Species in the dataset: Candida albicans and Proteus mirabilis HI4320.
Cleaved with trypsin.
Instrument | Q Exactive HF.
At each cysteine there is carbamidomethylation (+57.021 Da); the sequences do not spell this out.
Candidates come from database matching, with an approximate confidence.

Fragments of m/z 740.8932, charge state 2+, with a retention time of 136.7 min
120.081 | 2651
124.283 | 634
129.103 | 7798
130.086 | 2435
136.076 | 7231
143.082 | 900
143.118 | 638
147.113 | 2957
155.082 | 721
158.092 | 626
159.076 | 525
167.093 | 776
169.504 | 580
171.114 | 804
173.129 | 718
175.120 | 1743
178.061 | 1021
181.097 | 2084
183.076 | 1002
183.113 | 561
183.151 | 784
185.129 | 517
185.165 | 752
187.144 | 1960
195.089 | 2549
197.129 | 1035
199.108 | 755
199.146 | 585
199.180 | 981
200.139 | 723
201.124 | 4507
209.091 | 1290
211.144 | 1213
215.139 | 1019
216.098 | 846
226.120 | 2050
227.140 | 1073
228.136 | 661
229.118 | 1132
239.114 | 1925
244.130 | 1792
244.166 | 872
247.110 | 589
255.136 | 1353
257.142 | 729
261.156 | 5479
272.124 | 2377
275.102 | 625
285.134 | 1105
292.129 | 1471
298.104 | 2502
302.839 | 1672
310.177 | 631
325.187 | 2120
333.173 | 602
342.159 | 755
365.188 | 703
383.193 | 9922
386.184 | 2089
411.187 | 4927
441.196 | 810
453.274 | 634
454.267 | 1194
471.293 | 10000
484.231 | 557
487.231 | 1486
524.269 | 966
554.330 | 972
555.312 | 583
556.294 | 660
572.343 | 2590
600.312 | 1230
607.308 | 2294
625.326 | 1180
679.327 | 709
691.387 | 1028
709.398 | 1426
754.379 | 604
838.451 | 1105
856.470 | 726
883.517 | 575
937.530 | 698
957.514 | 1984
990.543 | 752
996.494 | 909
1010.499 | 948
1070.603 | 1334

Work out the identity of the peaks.
147.113: y1 +K, 261.156: y2 +N, 471.293: y4 +PL, 572.343: y5 +T, 709.398: y6 +H, 856.470: y7 +F, 957.514: y8 +T, 1070.603: y9 +L, 183.076: b2 +(pyro)-QA, 298.104: b3 +D, 411.187: b4 +I, 524.269: b5 +L, 625.326: b6 +T, 1010.499: b9 +FHT, 129.103: y1-H2O, 130.086: y1-NH3, 244.130: y2-NH3, 454.267: y4-NH3, 554.330: y5-H2O, 555.312: y5-NH3, 691.387: y6-H2O, 838.451: y7-H2O, 607.308: b6-H2O, 754.379: b7-H2O, 155.082: a2, 383.193: a4, 325.187: PLN internal, 386.184: TFH internal, 487.231: TFHT internal, 120.081: immonium F

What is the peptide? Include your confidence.
- (pyro)-QADILTFHTPLNK	very high

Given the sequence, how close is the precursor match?
The expected m/z is 740.8934, making the error -0.2 ppm.

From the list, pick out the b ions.
b2, b3, b4, b5, b6 and b9.

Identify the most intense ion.
The m/z 471.293 peak is y4, meaning the last 4 residues (PLNK), charge 1+.

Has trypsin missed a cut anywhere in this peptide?
No missed cleavages.